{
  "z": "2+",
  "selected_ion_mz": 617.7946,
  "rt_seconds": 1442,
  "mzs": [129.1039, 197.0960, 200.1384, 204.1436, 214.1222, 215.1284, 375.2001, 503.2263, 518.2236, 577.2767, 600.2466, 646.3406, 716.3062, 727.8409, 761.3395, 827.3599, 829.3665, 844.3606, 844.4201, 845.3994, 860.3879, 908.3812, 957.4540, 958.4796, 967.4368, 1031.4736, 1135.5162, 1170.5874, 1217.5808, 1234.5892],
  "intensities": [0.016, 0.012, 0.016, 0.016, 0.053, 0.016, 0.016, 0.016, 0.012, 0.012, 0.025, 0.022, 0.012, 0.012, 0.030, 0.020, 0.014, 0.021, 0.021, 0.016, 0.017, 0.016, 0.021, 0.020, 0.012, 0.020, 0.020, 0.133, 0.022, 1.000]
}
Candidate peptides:
1. VNLM[+15.9949]DRDGNGK (probable)
PTMs: oxidation on M4 | Elemental formula: C48H83N17O19S | Calculated monoisotopic mass: 1233.5772 Da | Explained intensity: 72% | Backbone bonds with an ion: 6 of 10 | Source protein: Calpain-1 catalytic subunit (CAPN1, P07384) | Location: 594-604 | Measured neutral mass: 1233.575 Da | Specificity: one end was not made by the enzyme
Fragment matches:
- y4, 375.20
- y7, 761.34
- y8, 908.38
- y10, 1135.52
- b2, 214.12
- b7, 860.39
- b9, 1031.47
- y1-H2O, 129.10
- b2-NH3, 197.10
- precursor, 1234.59

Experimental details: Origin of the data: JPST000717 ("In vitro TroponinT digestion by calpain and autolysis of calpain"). The material is from Homo sapiens. Sample conditions: material: in vitro protein digest (troponin T and calpain); treatment: calpain digestion. Enzyme used for proteolysis: trypsin. Data were collected on TripleTOF 5600.